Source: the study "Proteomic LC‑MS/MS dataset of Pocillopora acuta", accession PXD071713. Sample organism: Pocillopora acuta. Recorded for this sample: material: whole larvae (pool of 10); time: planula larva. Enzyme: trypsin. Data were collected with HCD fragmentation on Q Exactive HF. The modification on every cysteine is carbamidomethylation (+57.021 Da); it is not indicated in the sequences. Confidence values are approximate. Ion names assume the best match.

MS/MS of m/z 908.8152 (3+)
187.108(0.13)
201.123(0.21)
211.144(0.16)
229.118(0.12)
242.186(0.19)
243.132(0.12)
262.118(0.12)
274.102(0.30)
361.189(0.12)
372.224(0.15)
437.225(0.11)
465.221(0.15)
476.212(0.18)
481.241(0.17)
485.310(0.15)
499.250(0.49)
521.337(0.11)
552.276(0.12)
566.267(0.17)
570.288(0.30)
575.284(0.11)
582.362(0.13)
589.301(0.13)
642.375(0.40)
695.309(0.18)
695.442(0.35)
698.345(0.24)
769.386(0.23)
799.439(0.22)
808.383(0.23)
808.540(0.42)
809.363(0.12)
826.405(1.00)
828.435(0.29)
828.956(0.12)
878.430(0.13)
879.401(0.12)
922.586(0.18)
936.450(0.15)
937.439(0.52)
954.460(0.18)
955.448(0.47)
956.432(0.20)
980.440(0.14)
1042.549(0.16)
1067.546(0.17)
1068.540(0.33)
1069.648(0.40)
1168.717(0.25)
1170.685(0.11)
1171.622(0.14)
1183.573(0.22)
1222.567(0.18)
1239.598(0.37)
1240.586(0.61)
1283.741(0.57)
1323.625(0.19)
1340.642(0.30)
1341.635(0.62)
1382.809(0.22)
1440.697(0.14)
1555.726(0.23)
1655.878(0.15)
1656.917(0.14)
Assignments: no assignments
Sequences that fit: no confident match
Observed mass: 2723.424 Da